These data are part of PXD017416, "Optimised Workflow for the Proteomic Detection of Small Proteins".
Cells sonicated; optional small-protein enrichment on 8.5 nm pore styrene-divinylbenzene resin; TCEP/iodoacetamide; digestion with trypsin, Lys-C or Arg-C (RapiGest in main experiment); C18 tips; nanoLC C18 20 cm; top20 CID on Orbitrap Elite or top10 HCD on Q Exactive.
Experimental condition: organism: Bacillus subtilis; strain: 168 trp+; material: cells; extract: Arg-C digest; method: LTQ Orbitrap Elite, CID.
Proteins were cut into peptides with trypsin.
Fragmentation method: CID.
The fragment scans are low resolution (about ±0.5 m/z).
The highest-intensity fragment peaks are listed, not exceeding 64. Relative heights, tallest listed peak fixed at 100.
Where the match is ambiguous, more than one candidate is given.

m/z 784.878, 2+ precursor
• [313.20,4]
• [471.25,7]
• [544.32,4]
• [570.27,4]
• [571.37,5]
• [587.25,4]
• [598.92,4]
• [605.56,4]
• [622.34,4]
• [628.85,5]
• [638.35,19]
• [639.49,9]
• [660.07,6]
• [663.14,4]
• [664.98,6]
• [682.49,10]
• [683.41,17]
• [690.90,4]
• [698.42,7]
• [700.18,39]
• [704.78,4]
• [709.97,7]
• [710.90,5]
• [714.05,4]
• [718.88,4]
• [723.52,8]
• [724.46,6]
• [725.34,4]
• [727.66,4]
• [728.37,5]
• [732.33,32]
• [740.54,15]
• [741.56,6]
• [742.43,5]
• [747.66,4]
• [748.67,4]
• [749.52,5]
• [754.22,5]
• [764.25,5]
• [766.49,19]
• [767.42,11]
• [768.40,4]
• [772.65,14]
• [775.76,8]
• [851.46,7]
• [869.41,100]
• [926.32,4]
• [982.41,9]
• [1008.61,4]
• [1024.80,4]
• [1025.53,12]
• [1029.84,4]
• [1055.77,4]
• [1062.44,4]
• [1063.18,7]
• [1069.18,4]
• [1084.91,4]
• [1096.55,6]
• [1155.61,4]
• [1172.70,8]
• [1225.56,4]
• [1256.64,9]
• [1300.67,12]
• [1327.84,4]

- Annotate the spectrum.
  544.32 (y4); 772.65 (y6 +DL); 869.41 (y7 +P); 982.41 (y8 +L); 1096.55 (y9 +N); 1225.56 (y10 +E); 587.25 (b5); 700.18 (b6 +L); 1025.53 (b9 +PDL); 1172.70 (b10 +F); 1300.67 (b11 +Q); 851.46 (y7-H2O); 570.27 (b5-NH3); 682.49 (b6-H2O); 683.41 (b6-NH3); 1008.61 (b9-NH3); 1155.61 (b10-NH3)

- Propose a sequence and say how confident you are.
  TEIENLPDLFQYS (prob. 99%)

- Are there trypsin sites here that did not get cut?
  None present.